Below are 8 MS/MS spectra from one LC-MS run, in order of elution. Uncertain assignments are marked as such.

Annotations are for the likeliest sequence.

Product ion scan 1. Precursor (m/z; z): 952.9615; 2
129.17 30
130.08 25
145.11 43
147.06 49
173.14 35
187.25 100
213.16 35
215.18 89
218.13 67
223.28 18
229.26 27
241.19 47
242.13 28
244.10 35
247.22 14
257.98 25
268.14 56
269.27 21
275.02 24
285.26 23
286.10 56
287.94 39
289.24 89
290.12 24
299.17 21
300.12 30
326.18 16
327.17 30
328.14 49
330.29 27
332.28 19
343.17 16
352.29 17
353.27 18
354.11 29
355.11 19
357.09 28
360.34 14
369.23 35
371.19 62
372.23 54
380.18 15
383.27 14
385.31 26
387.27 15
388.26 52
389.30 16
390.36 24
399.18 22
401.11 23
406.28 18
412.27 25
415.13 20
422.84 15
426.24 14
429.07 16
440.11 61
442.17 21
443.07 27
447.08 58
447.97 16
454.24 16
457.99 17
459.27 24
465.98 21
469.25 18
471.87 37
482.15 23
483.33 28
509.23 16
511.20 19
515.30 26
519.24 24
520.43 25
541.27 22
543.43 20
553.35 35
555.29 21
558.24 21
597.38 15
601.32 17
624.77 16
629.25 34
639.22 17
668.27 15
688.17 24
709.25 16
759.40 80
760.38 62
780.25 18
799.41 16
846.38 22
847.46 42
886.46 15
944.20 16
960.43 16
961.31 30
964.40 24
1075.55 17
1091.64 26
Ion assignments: y1-H2O+ = 129.17 | a2+ = 145.11 | y1+ = 147.06 | b2+ = 173.14 | y2+ = 218.13 | b3-H2O+ = 268.14 | b3+ = 286.10 | y3+ = 289.24 | b4-H2O+ = 383.27 | y4+ = 388.26 | y4+ M+1 = 389.30 | b4+ = 401.11 | b5-H2O+ = 440.11 | y5+ = 519.24 | b6-H2O+ = 553.35 | y7+ = 759.40 | y8+ = 846.38 | parent-H2O++ = 944.20 | y9+ = 960.43 | y10+ = 1091.64
Hits: {"ATIDGLENMNSPE[Methyl]MVAAK": "probable"}
Mods: methylation on E13
Mass error: +3.4 ppm
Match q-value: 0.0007

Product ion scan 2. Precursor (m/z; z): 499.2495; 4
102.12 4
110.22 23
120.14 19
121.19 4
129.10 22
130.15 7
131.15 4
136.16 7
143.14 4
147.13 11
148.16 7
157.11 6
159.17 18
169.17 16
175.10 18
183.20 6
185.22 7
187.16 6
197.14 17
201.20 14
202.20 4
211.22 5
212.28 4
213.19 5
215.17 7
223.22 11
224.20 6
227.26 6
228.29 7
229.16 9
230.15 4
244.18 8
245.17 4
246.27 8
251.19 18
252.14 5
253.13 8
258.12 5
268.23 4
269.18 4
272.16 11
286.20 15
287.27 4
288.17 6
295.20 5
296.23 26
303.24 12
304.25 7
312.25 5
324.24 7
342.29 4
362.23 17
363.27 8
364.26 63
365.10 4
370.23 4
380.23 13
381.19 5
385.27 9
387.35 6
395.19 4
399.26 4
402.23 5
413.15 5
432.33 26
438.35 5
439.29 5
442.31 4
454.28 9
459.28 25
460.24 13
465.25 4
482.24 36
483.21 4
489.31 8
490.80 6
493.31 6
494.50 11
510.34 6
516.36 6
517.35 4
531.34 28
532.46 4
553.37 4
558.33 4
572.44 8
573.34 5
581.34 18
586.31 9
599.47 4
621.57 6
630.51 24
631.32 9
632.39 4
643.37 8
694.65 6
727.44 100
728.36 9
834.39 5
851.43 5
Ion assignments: imm H = 110.22 | imm Y = 136.16 | y1+ = 175.10 | a2+ = 223.22 | b2+ = 251.19 | y2-H2O+ = 286.20 | b3+ = 380.23 | y3-H2O+ = 385.27 | b4+ = 493.31 | y7+ = 851.43
Hits: {"HIEINGDNLHDYLGVQ[Deamidated]R": "unlikely", "HIEINGDN[Deamidated]LHDYLGVQR": "unlikely", "HIEIN[Deamidated]GDNLHDYLGVQR": "unlikely"}
Localization is not certain.

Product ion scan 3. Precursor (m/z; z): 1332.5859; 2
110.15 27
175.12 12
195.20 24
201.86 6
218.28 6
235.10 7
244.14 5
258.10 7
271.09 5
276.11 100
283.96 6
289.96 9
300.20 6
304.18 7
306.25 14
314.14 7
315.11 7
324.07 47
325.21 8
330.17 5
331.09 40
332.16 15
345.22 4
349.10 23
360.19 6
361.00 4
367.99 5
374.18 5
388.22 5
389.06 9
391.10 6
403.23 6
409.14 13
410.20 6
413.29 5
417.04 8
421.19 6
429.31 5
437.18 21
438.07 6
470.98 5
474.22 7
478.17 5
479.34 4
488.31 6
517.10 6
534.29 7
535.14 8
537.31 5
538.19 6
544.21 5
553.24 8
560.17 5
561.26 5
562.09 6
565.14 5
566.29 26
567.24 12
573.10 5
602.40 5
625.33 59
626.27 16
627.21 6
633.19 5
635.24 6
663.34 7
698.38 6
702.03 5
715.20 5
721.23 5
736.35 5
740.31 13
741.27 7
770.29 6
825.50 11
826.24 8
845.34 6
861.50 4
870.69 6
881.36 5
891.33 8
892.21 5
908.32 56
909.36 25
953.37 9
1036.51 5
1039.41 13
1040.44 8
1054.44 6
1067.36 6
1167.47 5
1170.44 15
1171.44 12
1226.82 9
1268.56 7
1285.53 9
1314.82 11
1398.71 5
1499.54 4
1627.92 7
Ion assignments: imm H = 110.15 | y1+ = 175.12 | y2-H2O+ = 258.10 | y2+ = 276.11 | b3-H2O+ = 331.09 | b3+ = 349.10 | y3-NH3+ = 374.18 | b4-H2O+ = 388.22 | b4-NH3+ = 389.06 | y3+ = 391.10 | y4+ = 478.17 | b5-H2O+ = 517.10 | b5+ = 535.14 | y5+ = 625.33 | y5+ M+1 = 626.27 | y6+ = 740.31 | y6+ M+1 = 741.27 | y8-NH3+ = 891.33 | y8-NH3+ M+1 = 892.21 | y8+ = 908.32 | b17-H2O++ = 953.37 | b9+ = 1036.51 | y9+ = 1039.41 | y9+ M+1 = 1040.44 | y10+ = 1170.44 | y10+ M+1 = 1171.44 | y21++ = 1226.82 | y11+ = 1285.53 | y12+ = 1398.71 | y13+ = 1499.54
Hits: {"NPHGEIEC[Carbamidomethyl]VQTLDMMPADFSDTR as its M+1 isotope": "confident"}
Mods: carbamidomethylation on C8
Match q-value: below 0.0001

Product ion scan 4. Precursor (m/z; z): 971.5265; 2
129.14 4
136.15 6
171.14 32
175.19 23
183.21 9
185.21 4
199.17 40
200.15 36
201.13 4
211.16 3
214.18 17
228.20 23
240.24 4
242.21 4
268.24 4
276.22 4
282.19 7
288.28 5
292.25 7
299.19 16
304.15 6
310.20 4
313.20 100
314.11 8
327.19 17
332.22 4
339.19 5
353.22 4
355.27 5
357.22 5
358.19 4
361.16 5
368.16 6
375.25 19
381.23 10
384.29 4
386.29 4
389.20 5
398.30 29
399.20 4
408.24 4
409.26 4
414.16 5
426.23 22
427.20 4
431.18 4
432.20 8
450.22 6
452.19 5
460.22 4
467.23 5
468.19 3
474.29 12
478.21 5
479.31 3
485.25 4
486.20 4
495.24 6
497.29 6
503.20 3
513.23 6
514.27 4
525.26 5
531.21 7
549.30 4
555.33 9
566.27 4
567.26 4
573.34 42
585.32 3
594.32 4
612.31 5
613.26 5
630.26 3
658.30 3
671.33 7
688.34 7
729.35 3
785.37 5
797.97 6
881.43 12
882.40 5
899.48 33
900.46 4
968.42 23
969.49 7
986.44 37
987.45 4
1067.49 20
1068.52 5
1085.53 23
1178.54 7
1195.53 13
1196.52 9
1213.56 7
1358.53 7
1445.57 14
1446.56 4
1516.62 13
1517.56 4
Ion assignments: imm Y = 136.15 | a2+ = 171.14 | y1+ = 175.19 | b2+ = 199.17 | y2+ = 288.28 | b3+ = 313.20 | y3-H2O+ = 357.22 | y3+ = 375.25 | a4+ = 398.30 | b4-H2O+ = 408.24 | b4-NH3+ = 409.26 | b4+ = 426.23 | b4+ M+1 = 427.20 | y4+ = 474.29 | b5+ = 497.29 | b6-NH3+ = 549.30 | y5-H2O+ = 555.33 | b6+ = 566.27 | y5+ = 573.34 | y6-NH3+ = 671.33 | y6+ = 688.34 | b7+ = 729.35 | y7-NH3+ = 785.37 | y8-H2O+ = 881.43 | y8+ = 899.48 | y8+ M+1 = 900.46 | y9-H2O+ = 968.42 | y9+ = 986.44 | y9+ M+1 = 987.45 | y10-H2O+ = 1067.49 | y10+ = 1085.53 | y11-H2O+ = 1195.53 | y11-H2O+ M+1 = 1196.52 | y11+ = 1213.56 | y13+ = 1445.57 | y13+ M+1 = 1446.56 | y14+ = 1516.62 | y14+ M+1 = 1517.56
Hits: {"VVNIAS[Dehydrated]YQVSPNDVVSIR": "likely"}

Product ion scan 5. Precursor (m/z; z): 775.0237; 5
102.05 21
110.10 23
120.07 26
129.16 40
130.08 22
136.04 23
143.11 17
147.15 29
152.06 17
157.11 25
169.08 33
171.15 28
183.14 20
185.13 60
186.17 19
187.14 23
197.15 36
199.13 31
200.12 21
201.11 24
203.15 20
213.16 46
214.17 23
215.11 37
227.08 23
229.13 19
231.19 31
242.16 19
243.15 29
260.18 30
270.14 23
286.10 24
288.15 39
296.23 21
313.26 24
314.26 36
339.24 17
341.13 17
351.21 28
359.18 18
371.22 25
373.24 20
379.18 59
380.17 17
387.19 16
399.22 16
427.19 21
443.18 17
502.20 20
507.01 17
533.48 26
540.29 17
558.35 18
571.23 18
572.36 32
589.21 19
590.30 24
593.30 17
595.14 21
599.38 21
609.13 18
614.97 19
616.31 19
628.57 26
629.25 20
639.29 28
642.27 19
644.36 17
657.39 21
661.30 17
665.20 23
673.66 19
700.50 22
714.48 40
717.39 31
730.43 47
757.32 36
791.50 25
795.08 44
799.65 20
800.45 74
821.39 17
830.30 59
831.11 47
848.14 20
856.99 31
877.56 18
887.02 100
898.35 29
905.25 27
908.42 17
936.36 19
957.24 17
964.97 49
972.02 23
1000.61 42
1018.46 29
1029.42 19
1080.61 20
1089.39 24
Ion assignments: imm H = 110.10 | y1-H2O+ = 129.16 | a2+ = 143.11 | y1+ = 147.15 | b2+ = 171.15 | b3+ = 242.16 | y2+ = 260.18 | b7++ = 359.18 | y3+ = 373.24 | b4+ = 379.18 | b4+ M+1 = 380.17 | y4+ = 502.20 | b10++ = 507.01 | b11++ = 572.36 | b6+ = 589.21 | y5+ = 639.29 | b13++ = 657.39 | b14++ = 714.48 | b7+ = 717.39 | y12++ = 730.43 | y13++ = 795.08 | b16++ = 800.45 | b17++ = 856.99 | y15++ = 887.02 | y17++ = 964.97 | b19++ = 972.02 | b20++ = 1000.61 | y8+ = 1018.46
Hits: {"GLAHPLKPVVMLGNN[Deamidated]GLTEGVLAEIEQALEHHELIK": "probable", "GLAHPLKPVVMLGN[Deamidated]NGLTEGVLAEIEQALEHHELIK": "unlikely"}
Localization is not certain.
Mods: deamidation on N15
Mass error: +2.8 ppm

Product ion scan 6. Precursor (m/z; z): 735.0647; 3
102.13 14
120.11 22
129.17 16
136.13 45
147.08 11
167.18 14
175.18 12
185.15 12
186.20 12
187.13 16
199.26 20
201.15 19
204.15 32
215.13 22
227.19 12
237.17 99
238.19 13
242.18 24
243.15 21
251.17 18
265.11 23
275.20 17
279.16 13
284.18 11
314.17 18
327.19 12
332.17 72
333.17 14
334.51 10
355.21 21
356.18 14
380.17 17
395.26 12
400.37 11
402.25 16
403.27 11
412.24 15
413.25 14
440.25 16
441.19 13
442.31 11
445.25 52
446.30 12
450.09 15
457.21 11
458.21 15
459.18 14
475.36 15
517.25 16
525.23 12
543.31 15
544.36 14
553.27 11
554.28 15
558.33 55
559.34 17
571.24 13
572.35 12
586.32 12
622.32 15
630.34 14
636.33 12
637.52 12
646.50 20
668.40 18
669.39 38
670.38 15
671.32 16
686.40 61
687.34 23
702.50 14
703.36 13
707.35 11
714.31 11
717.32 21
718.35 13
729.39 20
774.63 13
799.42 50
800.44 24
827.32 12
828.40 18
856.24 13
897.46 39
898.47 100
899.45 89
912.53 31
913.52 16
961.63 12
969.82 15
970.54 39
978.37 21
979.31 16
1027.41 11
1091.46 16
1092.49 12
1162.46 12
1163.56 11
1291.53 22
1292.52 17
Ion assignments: imm Y = 136.13 | y1+ = 147.08 | y2-NH3+ = 187.13 | y2+ = 204.15 | a2+ = 237.17 | b2+ = 265.11 | y3+ = 275.20 | y4-H2O+ = 314.17 | y4+ = 332.17 | b3+ = 380.17 | y8++ = 400.37 | y5+ = 445.25 | y5+ M+1 = 446.30 | y6+ = 558.33 | y6+ M+1 = 559.34 | b11++ = 646.50 | y7-H2O+ or y14-H2O++ = 668.40 | y7-NH3+ = 669.39 | y7-NH3+ M+1 = 670.38 | y7+ = 686.40 | y7+ M+1 = 687.34 | y15++ = 774.63 | y8+ = 799.42 | y8+ M+1 = 800.44 | y16++ = 856.24 | y9+ = 912.53 | y9+ M+1 = 913.52 | b8+ = 978.37 | b8+ M+1 = 979.31 | b9+ = 1091.46 | b9+ M+1 = 1092.49 | b10+ = 1162.46 | b10+ M+1 = 1163.56 | b11+ = 1291.53 | b11+ M+1 = 1292.52
Hits: {"TYDIYH[Carbamidomethyl]GALAELIQLLGAGK": "likely"}

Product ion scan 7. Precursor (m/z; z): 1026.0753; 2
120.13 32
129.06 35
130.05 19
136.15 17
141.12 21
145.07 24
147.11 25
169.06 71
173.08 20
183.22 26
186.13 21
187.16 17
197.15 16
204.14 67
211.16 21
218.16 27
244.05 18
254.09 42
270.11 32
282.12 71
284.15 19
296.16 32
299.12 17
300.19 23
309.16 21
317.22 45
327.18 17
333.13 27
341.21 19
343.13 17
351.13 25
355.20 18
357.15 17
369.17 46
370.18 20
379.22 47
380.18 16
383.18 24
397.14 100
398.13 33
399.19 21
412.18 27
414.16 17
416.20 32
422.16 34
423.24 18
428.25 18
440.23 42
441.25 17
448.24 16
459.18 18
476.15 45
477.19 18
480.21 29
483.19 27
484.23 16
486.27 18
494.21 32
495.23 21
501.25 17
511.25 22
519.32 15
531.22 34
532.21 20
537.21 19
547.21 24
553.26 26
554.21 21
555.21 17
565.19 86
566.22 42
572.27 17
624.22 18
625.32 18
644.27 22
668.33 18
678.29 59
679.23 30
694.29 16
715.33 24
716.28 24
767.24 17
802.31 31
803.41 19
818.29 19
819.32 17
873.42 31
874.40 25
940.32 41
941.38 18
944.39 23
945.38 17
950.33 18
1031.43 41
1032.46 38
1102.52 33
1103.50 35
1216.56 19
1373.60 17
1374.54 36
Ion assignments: y1-H2O+ = 129.06 | y1+ = 147.11 | y2-H2O+ = 186.13 | y2+ = 204.14 | b3+ = 296.16 | y3-H2O+ = 299.12 | y3+ = 317.22 | a4+ = 369.17 | b4-H2O+ = 379.22 | b4-H2O+ M+1 = 380.18 | b4+ = 397.14 | b4+ M+1 = 398.13 | y4+ = 416.20 | b5-H2O+ = 476.15 | b5-H2O+ M+1 = 477.19 | b5+ = 494.21 | y5+ = 531.22 | a6+ = 537.21 | b6-H2O+ = 547.21 | b6+ = 565.19 | b6+ M+1 = 566.22 | y6+ = 644.27 | b7+ = 678.29 | b7+ M+1 = 679.23 | y7+ = 715.33 | y8+ = 802.31 | y8+ M+1 = 803.41 | b9-H2O+ = 818.29 | y9+ = 873.42 | y10+ = 944.39 | y10+ M+1 = 945.38 | y11+ = 1031.43 | y12+ = 1102.52 | y15+ = 1373.60
Hits: {"[Glu->pyro-Glu]-EIATPAISALASAASALDVIGK": "likely"}

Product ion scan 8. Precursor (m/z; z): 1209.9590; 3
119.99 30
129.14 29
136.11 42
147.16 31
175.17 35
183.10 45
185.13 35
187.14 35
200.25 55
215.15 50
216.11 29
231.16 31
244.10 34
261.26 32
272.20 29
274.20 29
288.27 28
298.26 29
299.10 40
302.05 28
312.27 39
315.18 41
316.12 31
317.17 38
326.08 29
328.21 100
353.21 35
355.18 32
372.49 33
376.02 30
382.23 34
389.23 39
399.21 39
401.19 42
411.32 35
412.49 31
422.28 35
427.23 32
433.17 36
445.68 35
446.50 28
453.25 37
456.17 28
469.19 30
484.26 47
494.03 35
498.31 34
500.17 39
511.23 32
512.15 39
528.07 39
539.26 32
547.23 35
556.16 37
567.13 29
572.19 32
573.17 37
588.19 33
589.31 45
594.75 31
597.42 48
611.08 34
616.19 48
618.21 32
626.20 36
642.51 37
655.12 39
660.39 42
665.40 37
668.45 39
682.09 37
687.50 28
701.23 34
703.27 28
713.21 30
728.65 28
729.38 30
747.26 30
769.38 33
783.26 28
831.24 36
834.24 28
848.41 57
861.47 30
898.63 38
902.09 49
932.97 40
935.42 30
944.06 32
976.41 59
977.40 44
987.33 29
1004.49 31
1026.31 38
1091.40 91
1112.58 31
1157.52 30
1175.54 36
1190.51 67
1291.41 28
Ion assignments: imm F = 119.99 | y1+ = 175.17 | a2+ = 187.14 | b2+ = 215.15 | y2+ = 288.27 | b3+ = 328.21 | y3+ = 389.23 | b4+ = 427.23 | y5+ = 589.31 | y7-H2O+ = 729.38 | y7+ = 747.26 | y8+ = 848.41 | y17++ or b18-H2O++ = 935.42 | y9+ = 976.41 | y9+ M+1 = 977.40 | y10+ = 1091.40 | b11+ = 1175.54 | y11+ = 1190.51 | y12+ or y24-H2O++ = 1291.41
Hits: {"VDLVTSDGIKFPQSGTLEFSDVTVDQTTGSITLR as its M+1 isotope": "confident"}
Mods: none
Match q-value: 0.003

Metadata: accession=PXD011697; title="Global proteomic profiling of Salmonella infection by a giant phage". Organism(s): Salmonella phage SPN3US. The study asks whether mass spectrometry can characterise the proteome of the giant Salmonella phage SPN3US during liquid infection of Salmonella Typhimurium. Cultures were infected with phage or mock-infected with buffer and sampled at several time points after infection. Whole-cell proteins were separated by SDS-PAGE and each lane was cut into slices for LC-MS/MS. Sample details: material: cells; medium: M9CA medium with glucose. The proteins underwent trypsin digestion. The instrument used was Orbitrap Fusion Lumos. Low-resolution MS/MS; allow 0.5 m/z on fragment masses.